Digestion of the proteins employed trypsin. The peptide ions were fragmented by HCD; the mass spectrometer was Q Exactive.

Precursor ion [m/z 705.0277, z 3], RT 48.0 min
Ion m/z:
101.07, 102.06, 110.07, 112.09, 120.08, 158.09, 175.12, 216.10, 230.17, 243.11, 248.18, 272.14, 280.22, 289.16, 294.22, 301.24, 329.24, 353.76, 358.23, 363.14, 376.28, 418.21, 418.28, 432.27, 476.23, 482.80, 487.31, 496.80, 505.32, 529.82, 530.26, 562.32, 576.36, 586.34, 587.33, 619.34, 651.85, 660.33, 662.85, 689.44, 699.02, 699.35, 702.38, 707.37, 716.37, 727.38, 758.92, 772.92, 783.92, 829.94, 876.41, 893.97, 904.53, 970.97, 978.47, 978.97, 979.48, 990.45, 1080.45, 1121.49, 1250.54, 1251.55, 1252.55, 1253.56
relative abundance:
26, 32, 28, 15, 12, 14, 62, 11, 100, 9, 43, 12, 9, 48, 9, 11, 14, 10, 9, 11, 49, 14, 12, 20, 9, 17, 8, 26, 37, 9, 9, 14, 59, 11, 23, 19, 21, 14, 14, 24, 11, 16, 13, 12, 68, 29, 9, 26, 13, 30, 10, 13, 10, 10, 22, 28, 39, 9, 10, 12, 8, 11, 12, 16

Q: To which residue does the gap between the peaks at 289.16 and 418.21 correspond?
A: A difference of 129.05 is observed; it matches glutamate (E), residue mass 129.04.

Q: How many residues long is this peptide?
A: Residues: 13.

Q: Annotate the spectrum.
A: imm E 102.06, imm R-NH3 112.09, imm F 120.08, y1-NH3 158.09, y1 175.12, cleaved tag 230.17, y2-NH3 272.14, y2 289.16, b1^2 294.22, y3 418.21, b3^2 432.27, b4^2 496.80, b5^2 562.32, b6^2 619.34, y5 660.33, b7^2 662.85, prec-H2O^3 699.02, prec-NH3^3 699.35, b8^2 727.38, b9^2 783.92, y7 876.41, y8 990.45, y9 1121.49, y10 1250.54, y10 M+1 1251.55, y10 M+2 1252.55, y10 M+3 1253.56

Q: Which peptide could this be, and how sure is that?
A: {"[TMT6plex]-K[TMT6plex]FEEMNSELEENR": 0.99}

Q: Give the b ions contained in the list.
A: b1, b3, b4, b5, b6, b7, b8 and b9.

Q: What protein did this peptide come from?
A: E3 ubiquitin protein ligase (RNF20, I3JB88), residues 337 to 349.

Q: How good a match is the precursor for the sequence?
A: Expected m/z 705.0260; deviation +2.3 ppm.

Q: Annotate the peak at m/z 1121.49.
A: m/z 1121.49 = y9; the last 9 residues (MNSELEENR), charge 1+.